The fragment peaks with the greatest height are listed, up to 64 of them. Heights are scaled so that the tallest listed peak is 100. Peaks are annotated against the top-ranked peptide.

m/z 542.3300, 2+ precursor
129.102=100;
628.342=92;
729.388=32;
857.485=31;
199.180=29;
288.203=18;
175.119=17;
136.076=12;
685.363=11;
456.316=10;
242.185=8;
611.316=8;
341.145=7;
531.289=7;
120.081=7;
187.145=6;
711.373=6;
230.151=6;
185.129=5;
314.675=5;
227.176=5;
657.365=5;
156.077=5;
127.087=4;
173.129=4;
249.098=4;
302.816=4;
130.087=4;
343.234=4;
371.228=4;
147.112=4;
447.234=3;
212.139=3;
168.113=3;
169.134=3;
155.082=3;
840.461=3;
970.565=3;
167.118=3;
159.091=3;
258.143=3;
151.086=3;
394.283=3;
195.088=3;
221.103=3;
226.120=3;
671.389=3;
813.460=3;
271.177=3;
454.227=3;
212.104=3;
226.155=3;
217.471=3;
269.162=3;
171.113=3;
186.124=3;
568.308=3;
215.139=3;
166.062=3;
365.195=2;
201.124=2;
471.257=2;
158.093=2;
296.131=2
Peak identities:
- 175.119: y1
- 288.203: y2
- 531.289: y5
- 628.342: y6
- 314.675: y6 2+
- 729.388: y7
- 365.195: y7 2+
- 857.485: y8
- 970.565: y9
- 227.176: b2
- 456.316: b4
- 158.093: y1-NH3
- 271.177: y2-NH3
- 611.316: y6-NH3
- 711.373: y7-H2O
- 840.461: y8-NH3
- 199.180: a2
- 127.087: PG-CO internal
- 155.082: PG internal
- 212.104: PGG internal
- 212.139: KT-H2O internal
- 230.151: KT internal
- 242.185: IK internal
- 341.145: PGGE internal
- 343.234: IKT internal
- 454.227: PGGEL internal
ID: IIKTPGGELR - 99%
PTMs: none | Formula: C48H86N14O14 | Calculated monoisotopic mass: 1082.6448 Da | Share of listed intensity explained: 57% | Measured neutral mass: 1082.645 Da | Order taken from the database: G6-E8

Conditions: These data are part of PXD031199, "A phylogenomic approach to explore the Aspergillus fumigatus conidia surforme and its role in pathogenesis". Digestion: trypsin. The data come from Q Exactive HF.